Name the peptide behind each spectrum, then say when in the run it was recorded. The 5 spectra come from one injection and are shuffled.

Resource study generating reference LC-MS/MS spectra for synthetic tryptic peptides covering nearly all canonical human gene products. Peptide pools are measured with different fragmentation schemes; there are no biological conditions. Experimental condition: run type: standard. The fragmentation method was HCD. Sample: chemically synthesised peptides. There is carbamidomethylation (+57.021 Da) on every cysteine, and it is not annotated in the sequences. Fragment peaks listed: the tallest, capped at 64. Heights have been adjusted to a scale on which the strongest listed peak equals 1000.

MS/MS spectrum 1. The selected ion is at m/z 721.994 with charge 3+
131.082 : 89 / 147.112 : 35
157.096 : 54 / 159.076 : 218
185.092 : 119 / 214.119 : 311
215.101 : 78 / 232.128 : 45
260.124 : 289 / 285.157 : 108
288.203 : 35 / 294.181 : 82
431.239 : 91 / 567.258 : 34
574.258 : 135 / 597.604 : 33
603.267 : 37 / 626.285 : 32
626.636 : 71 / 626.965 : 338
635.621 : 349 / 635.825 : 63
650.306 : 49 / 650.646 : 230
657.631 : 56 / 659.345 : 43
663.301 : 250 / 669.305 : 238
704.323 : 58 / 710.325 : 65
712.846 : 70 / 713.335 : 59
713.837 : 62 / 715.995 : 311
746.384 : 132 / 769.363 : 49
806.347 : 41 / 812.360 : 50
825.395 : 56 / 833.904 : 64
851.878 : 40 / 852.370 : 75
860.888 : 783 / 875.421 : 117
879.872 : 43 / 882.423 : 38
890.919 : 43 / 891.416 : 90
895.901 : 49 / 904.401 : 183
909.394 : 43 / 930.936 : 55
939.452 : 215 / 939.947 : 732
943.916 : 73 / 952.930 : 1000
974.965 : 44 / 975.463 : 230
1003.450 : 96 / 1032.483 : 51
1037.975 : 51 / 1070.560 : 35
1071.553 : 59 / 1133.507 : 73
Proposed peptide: SATPSPSSSTQEEESEVHFK
Estimated confidence: 99%
Annotated peaks: [(131.082, "a2"), (147.112, "y1"), (157.096, "internal PS-CO"), (159.076, "b2"), (185.092, "internal PS"), (232.128, "a3"), (260.124, "b3"), (294.181, "y2"), (431.239, "y3"), (567.258, "y9^2+"), (635.621, "y17^3+"), (659.345, "y5"), (669.305, "y18^3+"), (715.995, "prec-H2O^3+"), (746.384, "y6"), (812.360, "y14^2+"), (851.878, "y15-H2O^2+"), (852.370, "y15-NH3^2+"), (860.888, "y15^2+"), (875.421, "y7"), (904.401, "y16^2+"), (943.916, "y17-H2O^2+"), (952.930, "y17^2+"), (1003.450, "y18^2+"), (1133.507, "y9")]
Recorded at 25.5 min

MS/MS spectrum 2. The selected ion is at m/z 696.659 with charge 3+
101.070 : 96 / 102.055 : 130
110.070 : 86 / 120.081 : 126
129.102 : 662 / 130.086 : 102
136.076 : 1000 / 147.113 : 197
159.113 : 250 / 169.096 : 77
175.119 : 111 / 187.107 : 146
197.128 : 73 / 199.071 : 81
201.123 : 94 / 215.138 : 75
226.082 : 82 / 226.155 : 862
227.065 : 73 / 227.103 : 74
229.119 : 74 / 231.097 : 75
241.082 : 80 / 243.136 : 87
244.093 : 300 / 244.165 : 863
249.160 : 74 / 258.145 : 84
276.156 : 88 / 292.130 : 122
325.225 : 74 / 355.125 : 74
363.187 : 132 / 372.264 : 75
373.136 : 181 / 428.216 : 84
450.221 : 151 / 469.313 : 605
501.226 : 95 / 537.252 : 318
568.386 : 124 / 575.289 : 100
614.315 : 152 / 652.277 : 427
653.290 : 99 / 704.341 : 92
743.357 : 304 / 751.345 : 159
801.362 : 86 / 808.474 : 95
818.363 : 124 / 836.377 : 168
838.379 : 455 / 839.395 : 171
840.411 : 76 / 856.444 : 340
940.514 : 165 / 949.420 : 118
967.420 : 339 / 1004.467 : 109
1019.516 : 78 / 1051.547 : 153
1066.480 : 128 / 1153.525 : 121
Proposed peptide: ETKSFENVSVESVDSSSEK
Estimated confidence: 99%
Annotated peaks: [(102.055, "a1"), (120.081, "immonium F"), (129.102, "y1-H2O"), (130.086, "y1-NH3"), (147.113, "y1"), (231.097, "b2"), (258.145, "y2-H2O"), (276.156, "y2"), (363.187, "y3"), (428.216, "b4-H2O"), (450.221, "y4"), (537.252, "y5"), (652.277, "y6"), (751.345, "y7"), (818.363, "b7-H2O"), (836.377, "b7"), (838.379, "y8"), (967.420, "y9"), (1004.467, "b9-H2O"), (1066.480, "y10"), (1153.525, "y11")]
Recorded at 28.4 min

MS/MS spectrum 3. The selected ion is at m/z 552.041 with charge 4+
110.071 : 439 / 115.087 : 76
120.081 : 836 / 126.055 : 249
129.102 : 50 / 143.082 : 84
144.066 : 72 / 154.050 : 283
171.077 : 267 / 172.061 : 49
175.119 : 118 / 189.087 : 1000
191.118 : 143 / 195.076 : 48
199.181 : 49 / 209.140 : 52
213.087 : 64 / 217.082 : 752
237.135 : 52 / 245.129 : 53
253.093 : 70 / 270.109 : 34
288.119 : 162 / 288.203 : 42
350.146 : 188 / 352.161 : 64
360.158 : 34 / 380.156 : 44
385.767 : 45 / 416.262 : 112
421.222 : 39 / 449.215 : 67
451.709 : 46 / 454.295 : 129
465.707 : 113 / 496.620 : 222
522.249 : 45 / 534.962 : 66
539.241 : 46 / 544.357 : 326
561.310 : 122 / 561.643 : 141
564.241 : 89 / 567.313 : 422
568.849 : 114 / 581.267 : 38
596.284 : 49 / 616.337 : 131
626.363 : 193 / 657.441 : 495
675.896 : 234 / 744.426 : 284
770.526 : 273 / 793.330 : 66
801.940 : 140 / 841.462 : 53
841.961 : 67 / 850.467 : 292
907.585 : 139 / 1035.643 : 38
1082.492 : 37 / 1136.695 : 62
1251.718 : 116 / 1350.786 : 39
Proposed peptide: SEAAFPDHVDTQHLIKQLR
Estimated confidence: 99%
Annotated peaks: [(110.071, "immonium H"), (115.087, "internal AA-CO"), (120.081, "immonium F"), (143.082, "internal AA"), (175.119, "y1"), (189.087, "a2"), (209.140, "internal HV-CO"), (213.087, "internal PD"), (217.082, "b2"), (237.135, "internal HV"), (245.129, "internal FP"), (253.093, "internal DH"), (270.109, "b3-H2O"), (288.119, "b3"), (288.203, "y2"), (350.146, "internal PDH"), (352.161, "internal DHV"), (360.158, "internal FPD"), (385.767, "y6^2+"), (416.262, "y3"), (449.215, "internal PDHV"), (454.295, "y7^2+"), (496.620, "y12^3+"), (534.962, "y13^3+"), (544.357, "y4"), (564.241, "internal PDHVD"), (567.313, "y14^3+"), (568.849, "y9^2+"), (616.337, "y15^3+"), (626.363, "y10^2+"), (657.441, "y5"), (675.896, "y11^2+"), (744.426, "y12^2+"), (770.526, "y6"), (801.940, "y13^2+"), (841.462, "y14-H2O^2+"), (841.961, "y14-NH3^2+"), (850.467, "y14^2+"), (907.585, "y7"), (1035.643, "y8"), (1136.695, "y9"), (1251.718, "y10"), (1350.786, "y11")]
Recorded at 35.0 min

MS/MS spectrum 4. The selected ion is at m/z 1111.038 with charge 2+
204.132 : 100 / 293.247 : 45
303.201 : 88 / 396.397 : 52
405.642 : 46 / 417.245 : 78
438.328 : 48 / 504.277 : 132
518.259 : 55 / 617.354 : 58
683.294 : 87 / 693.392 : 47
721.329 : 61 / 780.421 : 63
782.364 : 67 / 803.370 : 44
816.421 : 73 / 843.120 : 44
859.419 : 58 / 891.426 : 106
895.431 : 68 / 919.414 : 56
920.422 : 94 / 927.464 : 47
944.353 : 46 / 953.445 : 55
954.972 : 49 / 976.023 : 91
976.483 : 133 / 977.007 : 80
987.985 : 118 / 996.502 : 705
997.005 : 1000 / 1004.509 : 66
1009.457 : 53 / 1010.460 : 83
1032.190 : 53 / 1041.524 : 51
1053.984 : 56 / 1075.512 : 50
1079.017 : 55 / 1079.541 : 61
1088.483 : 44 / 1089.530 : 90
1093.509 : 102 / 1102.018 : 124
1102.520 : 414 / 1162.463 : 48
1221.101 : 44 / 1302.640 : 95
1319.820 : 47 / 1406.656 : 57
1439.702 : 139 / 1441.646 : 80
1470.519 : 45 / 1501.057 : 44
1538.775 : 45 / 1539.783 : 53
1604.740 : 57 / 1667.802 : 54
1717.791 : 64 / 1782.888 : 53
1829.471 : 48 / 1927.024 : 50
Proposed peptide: NDPLNEVHNFNFYLSNVGK
Estimated confidence: 99%
Annotated peaks: [(204.132, "y2"), (303.201, "y3"), (417.245, "y4"), (504.277, "y5"), (617.354, "y6"), (683.294, "b6"), (721.329, "b12^2+"), (780.421, "y7"), (782.364, "b7"), (859.419, "b14^2+"), (891.426, "y15^2+"), (919.414, "b8"), (987.985, "y17-NH3^2+"), (996.502, "y17^2+"), (997.005, "y17^2+ 13C"), (1009.457, "b17^2+"), (1041.524, "y9"), (1102.018, "prec-H2O^2+"), (1102.520, "prec-NH3^2+"), (1302.640, "y11"), (1439.702, "y12"), (1441.646, "b12"), (1538.775, "y13"), (1539.783, "y13 13C"), (1604.740, "b13"), (1667.802, "y14"), (1717.791, "b14")]
Recorded at 47.0 min

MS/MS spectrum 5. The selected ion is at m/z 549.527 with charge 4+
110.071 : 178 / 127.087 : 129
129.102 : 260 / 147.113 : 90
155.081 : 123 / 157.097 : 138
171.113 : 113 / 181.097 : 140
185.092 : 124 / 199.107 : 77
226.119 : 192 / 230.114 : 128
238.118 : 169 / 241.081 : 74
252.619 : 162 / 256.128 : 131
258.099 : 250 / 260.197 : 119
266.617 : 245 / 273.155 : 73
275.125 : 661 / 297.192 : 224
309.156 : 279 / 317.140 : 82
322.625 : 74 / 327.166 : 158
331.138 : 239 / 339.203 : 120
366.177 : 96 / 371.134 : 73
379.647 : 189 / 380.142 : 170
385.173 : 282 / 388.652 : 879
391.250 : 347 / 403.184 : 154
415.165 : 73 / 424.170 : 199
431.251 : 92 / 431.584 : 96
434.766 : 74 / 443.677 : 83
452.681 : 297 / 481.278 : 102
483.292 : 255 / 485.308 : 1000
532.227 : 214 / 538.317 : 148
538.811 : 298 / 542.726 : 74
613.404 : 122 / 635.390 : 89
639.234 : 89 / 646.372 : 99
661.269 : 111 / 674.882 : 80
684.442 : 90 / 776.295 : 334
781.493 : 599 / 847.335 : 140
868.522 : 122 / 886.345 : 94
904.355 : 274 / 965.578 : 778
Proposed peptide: HHQEEDAGPTQPSPAKPQLK
Estimated confidence: 99%
Annotated peaks: [(110.071, "immonium H"), (127.087, "internal GP-CO"), (129.102, "y1-H2O"), (147.113, "y1"), (155.081, "internal GP"), (157.097, "internal PS-CO"), (171.113, "internal PT-CO"), (181.097, "internal PT-H2O"), (185.092, "internal PS"), (199.107, "internal PT"), (226.119, "internal QP"), (230.114, "internal TQ"), (238.118, "internal GPT-H2O"), (256.128, "internal GPT"), (260.197, "y2"), (266.617, "b4^2+"), (275.125, "b2"), (297.192, "internal PAK"), (309.156, "internal PTQ-H2O"), (322.625, "b5-NH3^2+"), (327.166, "internal PTQ"), (331.138, "b5^2+"), (339.203, "internal PQL"), (379.647, "b6-H2O^2+"), (380.142, "b6-NH3^2+"), (385.173, "b3-H2O"), (388.652, "b6^2+"), (391.250, "y7^2+"), (403.184, "b3"), (415.165, "b7-H2O^2+"), (424.170, "b7^2+"), (431.251, "y12^3+"), (431.584, "y12^3+ 13C"), (434.766, "y8^2+"), (443.677, "b8-H2O^2+"), (452.681, "b8^2+"), (481.278, "internal PSPAK"), (483.292, "y9^2+"), (485.308, "y4"), (532.227, "b4"), (538.317, "y10-H2O^2+"), (538.811, "y10-NH3^2+"), (542.726, "b10-H2O^2+"), (613.404, "y5"), (635.390, "internal PAKPQL"), (646.372, "y12^2+"), (661.269, "b5"), (674.882, "y13^2+"), (684.442, "y6"), (776.295, "b6"), (781.493, "y7"), (847.335, "b7"), (868.522, "y8"), (886.345, "b8-H2O"), (904.355, "b8"), (965.578, "y9")]
Recorded at 16.3 min